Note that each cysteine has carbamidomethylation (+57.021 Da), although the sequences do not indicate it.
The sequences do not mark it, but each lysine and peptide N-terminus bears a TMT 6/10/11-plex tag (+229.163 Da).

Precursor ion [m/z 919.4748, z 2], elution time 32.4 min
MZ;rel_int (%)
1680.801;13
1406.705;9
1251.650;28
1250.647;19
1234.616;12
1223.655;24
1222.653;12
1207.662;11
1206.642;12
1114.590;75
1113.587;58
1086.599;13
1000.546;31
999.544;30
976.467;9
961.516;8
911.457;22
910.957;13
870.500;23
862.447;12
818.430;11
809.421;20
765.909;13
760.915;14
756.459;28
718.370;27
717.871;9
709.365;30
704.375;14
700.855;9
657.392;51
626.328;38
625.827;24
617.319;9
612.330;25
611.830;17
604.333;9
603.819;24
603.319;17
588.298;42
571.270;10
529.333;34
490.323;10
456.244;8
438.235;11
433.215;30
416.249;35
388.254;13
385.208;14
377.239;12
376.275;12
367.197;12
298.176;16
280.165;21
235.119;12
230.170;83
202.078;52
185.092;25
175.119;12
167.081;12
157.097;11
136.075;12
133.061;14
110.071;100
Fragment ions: 133.061 y1 | 588.298 y6 | 416.249 b1 | 529.333 b2 | 657.392 b3 | 756.459 b4 | 870.500 b5 | 999.544 b6 | 1113.587 b7 | 1250.647 b8 | 625.827 b8++ | 717.871 b10++ | 571.270 y6-NH3 | 617.319 b8-NH3++ | 809.421 b12-NH3++ | 388.254 a1 | 1222.653 a8 | 910.957 precursor-NH3++ | 157.097 int(PS-CO) | 167.081 int(PS-H2O) | 185.092 int(PS) | 235.119 int(HP) | 280.165 int(PSL-H2O) | 298.176 int(PSL) | 385.208 int(PSLS) | 456.244 int(PSLSA) | 110.071 H immonium | 230.170 cleaved tag | 911.457 precursor-NH3++ isotope | 1000.546 b6 isotope | 1114.590 b7 isotope | 1251.650 b8 isotope
Match: WLQVNENHPSLSAN
Confidence: 99%
Mods: only the fixed ones | Molecular formula: C78[13C]4H125N22[15N]O25 | Precursor error: +1.6 ppm | Share of listed intensity explained: 63% | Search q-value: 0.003 | Order not fixed by the main ion series: P9-S10, L11-A13

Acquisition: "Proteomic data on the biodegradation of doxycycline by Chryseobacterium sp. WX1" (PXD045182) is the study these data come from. The sample was sourced from Chryseobacterium sp. P567. The protein sample was treated with trypsin for digestion. Instrument: Orbitrap Exploris 480; fragmentation: HCD.